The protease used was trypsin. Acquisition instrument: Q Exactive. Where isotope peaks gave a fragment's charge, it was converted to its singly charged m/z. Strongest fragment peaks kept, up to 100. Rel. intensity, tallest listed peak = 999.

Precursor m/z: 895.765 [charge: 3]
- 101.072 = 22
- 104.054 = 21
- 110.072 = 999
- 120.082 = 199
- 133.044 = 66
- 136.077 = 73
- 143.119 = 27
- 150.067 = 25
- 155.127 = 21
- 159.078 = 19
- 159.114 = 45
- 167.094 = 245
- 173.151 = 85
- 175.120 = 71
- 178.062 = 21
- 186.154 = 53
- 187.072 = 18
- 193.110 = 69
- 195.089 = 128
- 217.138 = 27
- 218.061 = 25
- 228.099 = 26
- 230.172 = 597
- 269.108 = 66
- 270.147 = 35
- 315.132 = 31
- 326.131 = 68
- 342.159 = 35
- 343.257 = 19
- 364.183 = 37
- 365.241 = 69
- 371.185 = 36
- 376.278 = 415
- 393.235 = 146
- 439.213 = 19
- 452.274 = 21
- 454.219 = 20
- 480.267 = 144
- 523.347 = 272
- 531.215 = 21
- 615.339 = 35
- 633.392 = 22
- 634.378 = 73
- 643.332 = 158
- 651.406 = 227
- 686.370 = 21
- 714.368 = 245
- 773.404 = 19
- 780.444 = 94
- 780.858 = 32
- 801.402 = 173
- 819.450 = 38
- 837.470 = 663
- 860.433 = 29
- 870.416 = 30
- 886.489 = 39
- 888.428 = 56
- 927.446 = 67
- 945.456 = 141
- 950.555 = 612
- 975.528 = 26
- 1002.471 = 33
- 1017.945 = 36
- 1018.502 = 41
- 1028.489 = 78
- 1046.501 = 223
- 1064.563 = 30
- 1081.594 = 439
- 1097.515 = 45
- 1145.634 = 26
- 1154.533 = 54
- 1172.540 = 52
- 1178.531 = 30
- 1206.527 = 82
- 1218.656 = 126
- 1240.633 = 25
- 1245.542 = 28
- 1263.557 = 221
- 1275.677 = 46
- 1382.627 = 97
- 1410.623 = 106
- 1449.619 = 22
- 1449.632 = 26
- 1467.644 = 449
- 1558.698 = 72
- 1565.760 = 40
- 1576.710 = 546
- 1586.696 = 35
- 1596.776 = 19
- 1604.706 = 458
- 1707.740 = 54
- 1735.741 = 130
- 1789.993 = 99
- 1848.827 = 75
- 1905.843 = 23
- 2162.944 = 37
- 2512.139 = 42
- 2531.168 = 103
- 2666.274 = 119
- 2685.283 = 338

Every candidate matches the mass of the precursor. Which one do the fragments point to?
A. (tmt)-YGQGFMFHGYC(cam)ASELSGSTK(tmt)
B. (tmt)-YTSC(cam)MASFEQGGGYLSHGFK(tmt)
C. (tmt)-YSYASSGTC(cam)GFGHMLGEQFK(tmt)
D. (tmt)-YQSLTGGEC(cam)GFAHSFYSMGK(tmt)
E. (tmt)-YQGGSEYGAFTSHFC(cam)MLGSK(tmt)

(tmt)-YSYASSGTC(cam)GFGHMLGEQFK(tmt), candidate C. Ion types: b and y; matched: 3 for A, 4 for B, 27 for C, 3 for D and 2 for E.

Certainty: 0.99
Peaks accounted for: 376.28 y1, 523.35 y2, 651.41 y3, 780.44 y4, 837.47 y5, 950.56 y6, 1081.59 y7, 1218.66 y8, 1275.68 y9, 393.24 b1, 480.27 b2, 643.33 b3, 714.37 b4, 801.40 b5, 888.43 b6, 945.46 b7, 1046.50 b8, 1206.53 b9, 1263.56 b10, 1410.62 b11, 1467.64 b12, 1604.71 b13, 1735.74 b14, 1848.83 b15, 1905.84 b16, 1017.95 b17(2+), 2162.94 b18, 633.39 y3-18, 634.38 y3-17, 1064.56 y7-17, 870.42 b6-18, 927.45 b7-18, 1028.49 b8-18, 1245.54 b10-18, 1449.63 b12-18, 1586.70 b13-18, 365.24 a1, 452.27 a2, 615.34 a3, 686.37 a4, 773.40 a5, 860.43 a6, 1018.50 a8, 1178.53 a9, 1382.63 a11, 1576.71 a13, 2685.28 prec, 159.08 internal AS, 167.09 internal GH-28, 187.07 internal GE, 195.09 internal GH, 218.06 internal C(cam)G, 269.11 internal HM, 315.13 internal GEQ, 326.13 internal GHM, 342.16 internal FGH, 439.21 internal GHML, 101.07 immonium Q, 104.05 immonium M, 110.07 immonium H, 120.08 immonium F, 133.04 immonium C(cam), 136.08 immonium Y, 230.17 tag ion